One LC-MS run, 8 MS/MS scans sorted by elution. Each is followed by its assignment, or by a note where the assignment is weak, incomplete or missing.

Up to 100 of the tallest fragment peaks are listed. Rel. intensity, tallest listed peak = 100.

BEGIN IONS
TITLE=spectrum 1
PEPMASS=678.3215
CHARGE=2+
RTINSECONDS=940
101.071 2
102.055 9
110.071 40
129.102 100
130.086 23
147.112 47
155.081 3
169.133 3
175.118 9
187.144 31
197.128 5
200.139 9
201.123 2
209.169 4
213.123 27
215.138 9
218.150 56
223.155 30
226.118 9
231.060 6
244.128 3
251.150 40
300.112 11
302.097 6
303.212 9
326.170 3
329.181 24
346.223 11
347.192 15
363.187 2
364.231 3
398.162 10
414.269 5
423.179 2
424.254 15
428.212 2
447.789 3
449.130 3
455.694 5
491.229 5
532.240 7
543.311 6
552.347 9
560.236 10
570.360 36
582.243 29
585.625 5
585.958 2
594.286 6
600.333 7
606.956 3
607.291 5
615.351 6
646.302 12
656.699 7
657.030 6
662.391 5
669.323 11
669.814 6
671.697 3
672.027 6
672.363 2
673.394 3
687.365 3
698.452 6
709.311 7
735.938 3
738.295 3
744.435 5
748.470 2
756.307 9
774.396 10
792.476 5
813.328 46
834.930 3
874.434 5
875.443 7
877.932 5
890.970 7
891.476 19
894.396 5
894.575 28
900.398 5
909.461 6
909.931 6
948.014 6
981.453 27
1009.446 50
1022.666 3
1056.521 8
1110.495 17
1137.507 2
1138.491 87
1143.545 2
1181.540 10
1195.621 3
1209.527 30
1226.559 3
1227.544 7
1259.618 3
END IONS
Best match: C(+39.99)RGPQSSGPVEAK
Reliability: more likely than not
Other contenders: none
Fragment ions: 129.102 y1-H2O, 1138.491 b11, 218.150 y2, 1009.446 b10, 147.112 y1, 813.328 b8, 1209.527 b12, 582.243 b5, 981.453 a10, 329.181 y3-H2O, 130.086 y1-NH3, 1110.495 a11, 347.192 y3, 300.112 b2, 398.162 b8-H2O^2+, 774.396 y8, 1181.540 a12, 756.307 b7, 226.118 internal PQ, 200.139 y2-H2O, 102.055 E immonium, 1056.521 y11, 600.333 y6, 543.311 y5, 455.694 b9^2+, 197.128 internal PV, 169.133 internal PV-CO, 326.170 internal PVE, 687.365 y7, 738.295 b7-H2O, 155.081 internal GP, 201.123 y2-NH3, 101.071 Q immonium

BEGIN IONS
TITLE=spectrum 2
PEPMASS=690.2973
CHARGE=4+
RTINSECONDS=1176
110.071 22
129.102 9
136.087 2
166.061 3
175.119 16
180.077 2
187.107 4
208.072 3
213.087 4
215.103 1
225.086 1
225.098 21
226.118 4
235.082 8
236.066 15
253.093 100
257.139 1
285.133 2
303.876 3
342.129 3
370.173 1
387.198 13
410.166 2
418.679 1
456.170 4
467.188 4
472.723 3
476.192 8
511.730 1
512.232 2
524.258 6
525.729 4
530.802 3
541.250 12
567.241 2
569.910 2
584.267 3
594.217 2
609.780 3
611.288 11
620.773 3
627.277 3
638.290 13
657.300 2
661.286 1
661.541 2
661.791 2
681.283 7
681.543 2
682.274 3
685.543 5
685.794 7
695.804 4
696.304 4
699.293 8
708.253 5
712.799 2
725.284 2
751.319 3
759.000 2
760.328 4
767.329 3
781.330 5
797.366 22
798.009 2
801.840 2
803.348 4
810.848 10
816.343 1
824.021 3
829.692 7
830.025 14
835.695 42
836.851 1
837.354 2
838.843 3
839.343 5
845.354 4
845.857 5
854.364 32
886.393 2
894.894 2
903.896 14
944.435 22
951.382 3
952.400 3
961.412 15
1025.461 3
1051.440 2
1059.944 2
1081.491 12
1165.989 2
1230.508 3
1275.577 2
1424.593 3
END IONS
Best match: DHPDENKDVSTEN(+0.98)GHHFWSHPDR via the M+1 peak
Reliability: highly likely
Other contenders: none
Fragment ions: 253.093 b2, 835.695 y21^3+, 854.364 y14^2+, 797.366 y6, 944.435 y7, 110.071 H immonium, 225.098 a2, 175.119 y1, 961.412 y16^2+, 903.896 y15^2+, 638.290 y10^2+, 387.198 y3, 541.250 y8^2+, 1081.491 y8, 611.288 y5, 810.848 y13^2+, 235.082 b2-H2O, 699.293 internal PDENKD, 476.192 b8^2+, 685.794 prec-NH3^4+, 524.258 y4, 685.543 prec-H2O^4+, 839.343 b15^2+ 13C, 708.253 b6, 845.857 y14-NH3^2+, 696.304 y11^2+ 13C, 456.170 internal PDEN, 695.804 y11^2+, 467.188 b8-H2O^2+, 213.087 internal PD, 525.729 b9^2+, 845.354 y14-H2O^2+, 187.107 internal VS, 803.348 y20^3+, 760.328 y12^2+, 342.129 internal PDE, 951.382 b8, 584.267 internal PDENK, 609.780 y9^2+, 838.843 b15^2+, 751.319 y12-H2O^2+, 952.400 y16-H2O^2+, 1025.461 y17^2+, 472.723 y7^2+, 661.541 y22^4+ 13C, 594.217 b5, 661.791 y22^4+ 13C2, 1275.577 y10, 894.894 y15-H2O^2+, 410.166 b7-NH3^2+, 569.910 y14^3+, 285.133 internal HF, 801.840 y13-H2O^2+, 661.286 y22^4+, 418.679 b7^2+, 257.139 internal HF-CO, 370.173 y3-NH3, 215.103 internal DV

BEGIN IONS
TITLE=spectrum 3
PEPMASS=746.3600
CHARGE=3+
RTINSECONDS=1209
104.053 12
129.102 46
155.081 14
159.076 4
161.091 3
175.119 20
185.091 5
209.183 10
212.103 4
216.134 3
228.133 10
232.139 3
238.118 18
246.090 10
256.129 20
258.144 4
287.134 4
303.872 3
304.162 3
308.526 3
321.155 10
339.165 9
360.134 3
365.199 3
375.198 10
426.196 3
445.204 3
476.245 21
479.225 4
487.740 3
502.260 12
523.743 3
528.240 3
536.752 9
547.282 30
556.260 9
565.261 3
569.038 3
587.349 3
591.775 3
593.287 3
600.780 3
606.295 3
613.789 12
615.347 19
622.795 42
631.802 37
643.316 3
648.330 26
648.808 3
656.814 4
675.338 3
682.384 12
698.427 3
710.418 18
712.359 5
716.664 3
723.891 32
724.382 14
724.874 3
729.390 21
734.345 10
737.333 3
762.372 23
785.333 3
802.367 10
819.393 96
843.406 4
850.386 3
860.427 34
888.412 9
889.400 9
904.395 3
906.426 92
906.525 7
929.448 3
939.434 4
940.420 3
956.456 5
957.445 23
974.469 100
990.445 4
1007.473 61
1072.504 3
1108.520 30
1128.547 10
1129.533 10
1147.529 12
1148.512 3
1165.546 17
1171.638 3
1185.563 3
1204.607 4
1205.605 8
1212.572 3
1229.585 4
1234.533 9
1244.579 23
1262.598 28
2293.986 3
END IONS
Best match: KSTGQLNMNPGTTSGNTATAER via the M+1 peak
Reliability: almost certain
Other contenders: none
Fragment ions: 974.469 b9, 819.393 y8, 906.426 y9, 1007.473 y10, 622.795 y13-H2O^2+, 631.802 y13^2+, 860.427 b8, 1108.520 y11, 547.282 y5, 1262.598 y13, 648.330 y6, 1244.579 y13-H2O, 957.445 b9-NH3, 762.372 y7, 476.245 y4, 729.390 b7, 175.119 y1, 256.129 internal PGT, 615.347 b6, 238.118 internal PGT-H2O, 1165.546 y12, 155.081 internal PG, 502.260 b5, 1147.529 y12-H2O, 104.053 M immonium, 1128.547 b11, 802.367 y8-NH3, 246.090 internal NM, 375.198 y3, 228.133 internal LN, 888.412 y9-H2O, 889.400 y9-NH3, 556.260 b11-NH3^2+, 956.456 b9-H2O, 712.359 b7-NH3, 159.076 internal TG, 212.103 internal NP, 656.814 b13-H2O^2+, 479.225 b9-NH3^2+, 287.134 y2-NH3, 843.406 b8-NH3, 990.445 y10-NH3, 1229.585 b12, 365.199 b7^2+, 304.162 y2, 216.134 b2, 445.204 y9-NH3^2+, 487.740 b9^2+, 587.349 a6, 1148.512 y12-NH3, 1212.572 b12-NH3, 360.134 internal NMN, 606.295 b12-H2O^2+

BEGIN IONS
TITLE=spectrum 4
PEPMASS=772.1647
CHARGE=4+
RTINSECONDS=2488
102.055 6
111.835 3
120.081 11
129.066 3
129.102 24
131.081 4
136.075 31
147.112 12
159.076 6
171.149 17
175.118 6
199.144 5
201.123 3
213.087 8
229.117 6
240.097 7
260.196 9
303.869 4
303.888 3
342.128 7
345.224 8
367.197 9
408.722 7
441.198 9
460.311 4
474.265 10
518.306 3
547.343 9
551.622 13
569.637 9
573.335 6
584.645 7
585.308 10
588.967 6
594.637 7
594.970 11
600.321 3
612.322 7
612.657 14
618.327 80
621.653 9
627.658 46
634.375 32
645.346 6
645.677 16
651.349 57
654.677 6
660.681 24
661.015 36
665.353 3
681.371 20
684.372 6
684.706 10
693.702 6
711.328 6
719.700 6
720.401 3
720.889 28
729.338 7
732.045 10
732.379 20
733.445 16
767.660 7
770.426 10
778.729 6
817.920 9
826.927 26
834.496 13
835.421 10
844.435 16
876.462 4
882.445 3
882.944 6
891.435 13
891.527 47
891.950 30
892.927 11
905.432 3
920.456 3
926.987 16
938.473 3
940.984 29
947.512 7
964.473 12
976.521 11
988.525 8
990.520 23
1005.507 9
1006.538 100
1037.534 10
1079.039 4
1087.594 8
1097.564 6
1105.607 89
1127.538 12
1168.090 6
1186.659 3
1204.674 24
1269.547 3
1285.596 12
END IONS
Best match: YRVVYYPTRGGKPDEVVVDGTVSSTVLK via the M+1 peak
Reliability: almost certain
Other contenders: none
Fragment ions: 1006.538 y10, 1105.607 y11, 627.658 b16^3+, 661.015 b17^3+ 13C, 634.375 y6, 136.075 Y immonium, 940.984 b16^2+, 720.889 b12^2+, 826.927 b14^2+, 660.681 b17^3+, 129.102 y1-H2O, 1204.674 y12, 990.520 b17^2+, 732.379 b19^3+ 13C, 681.371 b5, 171.149 internal VV-CO, 844.435 b6, 733.445 y7, 551.622 b14^3+, 834.496 y8, 147.112 y1, 594.970 b15^3+ 13C, 732.045 b19^3+, 260.196 y2, 547.343 y5, 817.920 b14-H2O^2+, 441.198 internal PDEV, 1087.594 y11-H2O, 213.087 internal PD, 988.525 y10-H2O, 767.660 prec-NH3^4+, 342.128 internal PDE, 594.637 b15^3+, 882.944 b15-NH3^2+, 693.702 b18^3+, 102.055 E immonium, 159.076 internal GT, 229.117 internal EV, 1168.090 b21-NH3^2+, 1097.564 b19^2+, 199.144 internal VV, 131.081 internal GT-CO, 460.311 y4, 518.306 b4, 1186.659 y12-H2O, 882.445 b15-H2O^2+, 201.123 internal TV

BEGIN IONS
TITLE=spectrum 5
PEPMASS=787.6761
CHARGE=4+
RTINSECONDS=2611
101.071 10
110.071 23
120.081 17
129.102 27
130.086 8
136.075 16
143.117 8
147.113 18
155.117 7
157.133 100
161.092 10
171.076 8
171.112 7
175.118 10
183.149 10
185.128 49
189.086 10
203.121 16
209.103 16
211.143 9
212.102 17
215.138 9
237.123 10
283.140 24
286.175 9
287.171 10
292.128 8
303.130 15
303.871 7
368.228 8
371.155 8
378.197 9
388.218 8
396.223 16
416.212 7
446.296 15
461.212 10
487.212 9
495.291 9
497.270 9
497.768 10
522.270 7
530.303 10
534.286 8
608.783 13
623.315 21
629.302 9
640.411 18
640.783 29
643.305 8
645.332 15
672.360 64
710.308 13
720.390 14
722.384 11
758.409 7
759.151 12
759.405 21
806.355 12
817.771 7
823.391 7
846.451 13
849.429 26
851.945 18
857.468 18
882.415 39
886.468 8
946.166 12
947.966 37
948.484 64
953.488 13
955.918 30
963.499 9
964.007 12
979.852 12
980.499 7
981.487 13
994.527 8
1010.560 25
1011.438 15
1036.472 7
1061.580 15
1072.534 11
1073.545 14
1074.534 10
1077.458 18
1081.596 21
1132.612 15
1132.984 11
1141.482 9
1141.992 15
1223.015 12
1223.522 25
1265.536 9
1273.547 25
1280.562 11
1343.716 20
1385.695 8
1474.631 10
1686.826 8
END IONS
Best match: LPTGQISGPEIKGGLKGSEVGFHGAAPDISVK via the M+1 peak
Reliability: highly likely
Other contenders: none
Fragment ions: 129.102 y1-H2O, 110.071 H immonium, 759.405 y31^4+ 13C, 857.468 y9, 147.113 y1, 120.081 F immonium, 446.296 y4, 846.451 y26^3+, 759.151 y31^4+, 964.007 y20^2+ 13C, 183.149 a2, 101.071 Q immonium, 497.768 y10^2+, 211.143 b2, 497.270 b5, 963.499 y20^2+, 215.138 y4-NH3^2+, 130.086 y1-NH3, 994.527 y10, 980.499 b10

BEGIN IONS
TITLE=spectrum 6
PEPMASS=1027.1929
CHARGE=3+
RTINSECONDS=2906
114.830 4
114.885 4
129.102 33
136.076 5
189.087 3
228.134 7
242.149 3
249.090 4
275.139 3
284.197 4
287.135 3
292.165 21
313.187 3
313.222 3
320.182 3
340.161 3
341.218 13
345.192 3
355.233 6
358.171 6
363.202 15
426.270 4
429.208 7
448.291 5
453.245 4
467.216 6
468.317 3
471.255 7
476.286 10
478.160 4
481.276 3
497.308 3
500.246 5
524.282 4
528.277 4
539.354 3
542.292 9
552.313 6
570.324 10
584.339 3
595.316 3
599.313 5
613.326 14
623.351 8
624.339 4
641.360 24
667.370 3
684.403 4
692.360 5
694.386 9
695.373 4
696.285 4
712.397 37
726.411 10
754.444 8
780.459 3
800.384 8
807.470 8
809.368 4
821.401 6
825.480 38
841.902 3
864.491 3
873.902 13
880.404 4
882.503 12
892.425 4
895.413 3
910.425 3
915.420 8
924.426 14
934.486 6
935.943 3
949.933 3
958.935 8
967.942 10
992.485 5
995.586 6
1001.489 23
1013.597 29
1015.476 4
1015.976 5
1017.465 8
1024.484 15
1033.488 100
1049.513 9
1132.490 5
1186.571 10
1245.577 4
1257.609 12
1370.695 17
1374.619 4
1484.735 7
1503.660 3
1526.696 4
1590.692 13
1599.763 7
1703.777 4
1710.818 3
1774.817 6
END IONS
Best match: TNAALGFAQM(+15.99)LPRDQHLFTKEQLFER via the M+2 peak
Reliability: more likely than not
Other contenders: none
Fragment ions: 1370.695 b13-NH3, 1257.609 b22^2+, 1484.735 b14-H2O, 471.255 b5, 358.171 b4, 821.401 y6, 692.360 y5, 599.313 y9^2+, 453.245 b5-H2O, 528.277 b6, 340.161 b4-H2O, 287.135 b3

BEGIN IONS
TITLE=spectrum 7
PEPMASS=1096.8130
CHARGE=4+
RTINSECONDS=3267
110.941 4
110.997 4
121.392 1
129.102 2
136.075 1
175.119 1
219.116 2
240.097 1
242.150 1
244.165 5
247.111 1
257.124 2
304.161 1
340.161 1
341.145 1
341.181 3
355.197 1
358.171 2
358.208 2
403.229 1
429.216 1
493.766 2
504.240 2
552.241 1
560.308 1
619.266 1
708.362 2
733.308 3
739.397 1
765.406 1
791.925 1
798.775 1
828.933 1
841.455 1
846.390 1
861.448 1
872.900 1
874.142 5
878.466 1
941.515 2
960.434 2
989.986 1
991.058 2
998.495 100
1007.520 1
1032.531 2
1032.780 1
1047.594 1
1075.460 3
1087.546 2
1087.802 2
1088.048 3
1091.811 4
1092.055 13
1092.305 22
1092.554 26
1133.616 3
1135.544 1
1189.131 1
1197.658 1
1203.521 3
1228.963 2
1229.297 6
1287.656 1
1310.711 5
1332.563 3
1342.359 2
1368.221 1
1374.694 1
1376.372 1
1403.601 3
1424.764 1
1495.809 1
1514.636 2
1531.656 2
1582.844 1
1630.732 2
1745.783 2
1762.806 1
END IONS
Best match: QQTPDKPSPNMFYIDPEKGDIVTVVSPALLDRETLENPK via the M+2 peak
Reliability: highly likely
Other contenders: none
Fragment ions: 1092.554 prec-NH3^4+ 13C2, 1092.305 prec-NH3^4+ 13C, 1092.055 prec-NH3^4+, 1229.297 y33^3+ 13C, 244.165 y2, 874.142 y24^3+, 1310.711 y24^2+, 1091.811 prec-H2O^4+, 1133.616 y21^2+, 341.181 y3-NH3, 941.515 y17^2+, 129.102 y1-H2O, 1228.963 y33^3+, 1745.783 b15-NH3, 991.058 y18^2+, 257.124 b2, 358.208 y3, 358.171 b3, 493.766 y8^2+, 1368.221 y25^2+, 1762.806 b15, 1495.809 y13, 1047.594 y19^2+, 340.161 b3-H2O, 1582.844 y14, 841.455 y15^2+, 240.097 b2-NH3, 341.145 b3-NH3, 1197.658 y22^2+, 798.775 y22^3+, 355.197 internal PEK, 872.900 b15-H2O^2+, 739.397 y13-H2O^2+, 136.075 Y immonium, 552.241 b5-H2O, 791.925 y14^2+, 1424.764 y26^2+

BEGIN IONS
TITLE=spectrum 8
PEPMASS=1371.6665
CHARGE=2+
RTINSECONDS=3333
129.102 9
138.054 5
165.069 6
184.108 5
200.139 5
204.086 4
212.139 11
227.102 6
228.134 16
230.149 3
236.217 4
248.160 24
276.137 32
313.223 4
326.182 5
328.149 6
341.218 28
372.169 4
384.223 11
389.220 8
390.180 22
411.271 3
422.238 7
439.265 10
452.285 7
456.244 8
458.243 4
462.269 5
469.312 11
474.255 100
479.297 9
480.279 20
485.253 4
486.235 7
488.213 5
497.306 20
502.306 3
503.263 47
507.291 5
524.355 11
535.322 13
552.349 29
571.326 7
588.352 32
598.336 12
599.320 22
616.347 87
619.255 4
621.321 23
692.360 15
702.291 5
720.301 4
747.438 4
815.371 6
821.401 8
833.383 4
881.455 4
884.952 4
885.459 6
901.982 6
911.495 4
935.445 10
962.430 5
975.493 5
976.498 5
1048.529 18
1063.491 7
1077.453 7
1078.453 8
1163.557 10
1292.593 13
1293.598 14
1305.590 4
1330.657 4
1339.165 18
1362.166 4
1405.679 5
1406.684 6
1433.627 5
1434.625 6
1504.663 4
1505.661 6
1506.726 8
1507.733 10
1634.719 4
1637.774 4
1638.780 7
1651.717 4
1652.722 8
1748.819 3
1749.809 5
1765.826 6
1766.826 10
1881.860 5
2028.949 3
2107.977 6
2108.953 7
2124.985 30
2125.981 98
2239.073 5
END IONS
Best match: M(+15.99)KNLIPFDQMTIEDLNEAFPETK via the M+2 peak
Reliability: almost certain
Other contenders: none
Fragment ions: 474.255 y4, 2125.981 y18 13C, 616.347 b5, 503.263 b4, 276.137 b2, 588.352 a5, 2124.985 y18, 552.349 b5-CH4SO, 341.218 internal NLI, 248.160 y2, 621.321 y5, 599.320 b5-NH3, 390.180 b3, 1048.529 y9, 228.134 internal NL, 692.360 y6, 1293.598 y11 13C, 1292.593 y11, 598.336 b5-H2O, 212.139 b2-CH4SO, 469.312 internal KNLI, 439.265 b4-CH4SO, 1507.733 y13 13C, 1766.826 y15 13C, 935.445 y8, 1163.557 y10, 129.102 y1-H2O, 456.244 y4-H2O, 1506.726 y13, 821.401 y7, 1638.780 y14 13C, 486.235 b4-NH3, 328.149 internal PET, 1765.826 y15, 1406.684 y12 13C, 227.102 internal PE, 488.213 internal PFDQ, 326.182 b3-CH4SO, 976.498 b8 13C, 1405.679 y12, 975.493 b8, 200.139 internal NL-CO, 372.169 b3-H2O, 485.253 b4-H2O, 720.301 internal PFDQMT, 619.255 internal PFDQM, 911.495 b8-CH4SO, 1637.774 y14, 230.149 y2-H2O

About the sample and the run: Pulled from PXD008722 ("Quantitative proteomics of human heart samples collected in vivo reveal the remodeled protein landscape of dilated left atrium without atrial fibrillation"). The sample is from Homo sapiens. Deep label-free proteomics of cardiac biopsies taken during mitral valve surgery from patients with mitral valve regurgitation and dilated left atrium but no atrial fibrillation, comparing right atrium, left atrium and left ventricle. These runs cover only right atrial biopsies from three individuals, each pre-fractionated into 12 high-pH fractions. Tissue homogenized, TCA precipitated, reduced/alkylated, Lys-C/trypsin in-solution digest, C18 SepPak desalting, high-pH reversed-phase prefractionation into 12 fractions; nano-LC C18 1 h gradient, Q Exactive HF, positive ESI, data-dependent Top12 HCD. Recorded for this sample: material: right atrium biopsy; clinical group: mitral valve regurgitation; fraction: 2. Digestion enzyme: trypsin. These are HCD spectra.